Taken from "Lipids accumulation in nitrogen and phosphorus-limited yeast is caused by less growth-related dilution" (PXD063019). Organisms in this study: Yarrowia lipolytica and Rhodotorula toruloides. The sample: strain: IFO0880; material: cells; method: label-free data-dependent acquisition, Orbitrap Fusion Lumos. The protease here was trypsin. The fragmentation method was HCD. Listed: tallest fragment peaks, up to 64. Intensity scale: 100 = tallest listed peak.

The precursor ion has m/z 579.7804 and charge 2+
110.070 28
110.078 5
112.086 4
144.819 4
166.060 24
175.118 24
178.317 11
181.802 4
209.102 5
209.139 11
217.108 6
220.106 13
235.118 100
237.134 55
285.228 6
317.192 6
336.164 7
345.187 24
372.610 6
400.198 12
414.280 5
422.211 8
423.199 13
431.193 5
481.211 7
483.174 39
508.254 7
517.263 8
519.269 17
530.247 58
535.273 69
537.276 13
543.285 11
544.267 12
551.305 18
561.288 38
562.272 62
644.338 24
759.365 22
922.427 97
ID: VHYDTPEAAR (confident)
Chemical formula: C50H75N15O17
Calculated mass: 1157.5465 Da
Precursor mass error: -0.2 ppm
Share of listed intensity explained: 40%
Cleavages seen: 7 of 9
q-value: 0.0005
Precursor neutral mass: 1157.546 Da
Peptide ends: one end was not made by the enzyme
Stretches of unproven order: P6-E7
Matched peaks:
110.070	imm. H
112.086	imm. R-NH3
175.118	y1
209.139	a2
237.134	b2
317.192	y3
400.198	b3
530.247	y9^2
543.285	y5
644.338	y6
759.365	y7
922.427	y8